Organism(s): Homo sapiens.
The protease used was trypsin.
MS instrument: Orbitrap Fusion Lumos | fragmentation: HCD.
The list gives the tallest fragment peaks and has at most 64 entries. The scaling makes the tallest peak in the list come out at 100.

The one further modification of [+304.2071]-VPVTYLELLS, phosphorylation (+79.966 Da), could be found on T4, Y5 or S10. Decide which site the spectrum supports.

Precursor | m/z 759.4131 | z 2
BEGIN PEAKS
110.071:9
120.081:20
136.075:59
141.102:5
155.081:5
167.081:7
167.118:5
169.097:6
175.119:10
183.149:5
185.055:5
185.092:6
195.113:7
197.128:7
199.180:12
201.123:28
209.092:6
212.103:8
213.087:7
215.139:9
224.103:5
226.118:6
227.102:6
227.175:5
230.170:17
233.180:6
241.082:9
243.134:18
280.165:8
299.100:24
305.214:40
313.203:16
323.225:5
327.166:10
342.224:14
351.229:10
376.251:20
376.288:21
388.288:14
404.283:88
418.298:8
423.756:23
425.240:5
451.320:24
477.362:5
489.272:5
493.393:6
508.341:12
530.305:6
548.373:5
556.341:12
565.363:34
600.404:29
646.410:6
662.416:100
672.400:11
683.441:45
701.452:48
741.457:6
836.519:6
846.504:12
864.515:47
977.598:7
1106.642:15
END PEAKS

Ion(s) y2 at 299.100, b5 at 864.515 and b7 at 1106.642: match for S10, no match for Y5. The assignment to S10 agrees with y2 at 299.100, b4 at 701.452 and b5 at 864.515, while the assignment to T4 does not. The modification sits at S10, so the peptide is [+304.2071]-VPVTYLELLS[+79.9663].

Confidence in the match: confident, 99%
What each peak is: 136.075 is imm. Y, 197.128 is int PV, 199.180 is int LL-CO, 201.123 is y2-H3PO4, 215.139 is int LE-CO, 227.175 is int LL, 243.134 is int LE, 299.100 is y2, 305.214 is intact tag, 376.288 is a1, 404.283 is b1, 600.404 is b3, 683.441 is b4-H2O, 701.452 is b4, 836.519 is a5, 846.504 is b5-H2O, 864.515 is b5, 977.598 is b6, 1106.642 is b7